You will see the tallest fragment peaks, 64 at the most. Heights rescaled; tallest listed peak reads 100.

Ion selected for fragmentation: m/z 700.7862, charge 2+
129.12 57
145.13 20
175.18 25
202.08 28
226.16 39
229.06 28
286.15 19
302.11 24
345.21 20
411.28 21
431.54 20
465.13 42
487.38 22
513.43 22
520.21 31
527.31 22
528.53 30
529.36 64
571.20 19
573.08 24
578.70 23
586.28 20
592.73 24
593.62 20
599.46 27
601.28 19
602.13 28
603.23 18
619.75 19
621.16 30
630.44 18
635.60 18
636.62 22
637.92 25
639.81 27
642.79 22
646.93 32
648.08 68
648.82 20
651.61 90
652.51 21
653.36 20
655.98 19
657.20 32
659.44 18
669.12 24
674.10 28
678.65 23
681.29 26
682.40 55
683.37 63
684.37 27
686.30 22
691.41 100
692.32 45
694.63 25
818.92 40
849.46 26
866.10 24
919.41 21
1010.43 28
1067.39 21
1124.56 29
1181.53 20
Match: SGGGGGRFSSC[Carbamidomethyl]GGGGGS
Conf.: 99%
Other possibilities: none found
Mass error: +3.1 ppm; Bond coverage: 8 of 16; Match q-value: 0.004; Source protein: Keratin, type II cytoskeletal 1 (KRT1, P04264); Taxon: Homo sapiens; Cleavage: one end was not made by the enzyme; Stretches of unproven order: G4-R7, F8-C11, G15-S17
Peak assignments: p-H2O^2 at 691.41, b7 at 529.36, y16^2 at 657.20, b13 at 1124.56, b11 at 1010.43, b3 at 202.08, b12 at 1067.39, b14 at 1181.53, a6 at 345.21, b2 at 145.13

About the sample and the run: Species sampled: Sus scrofa domesticus. Protein cleavage by trypsin. The method of fragmentation was HCD. Fragment m/z values are accurate only to about 0.5.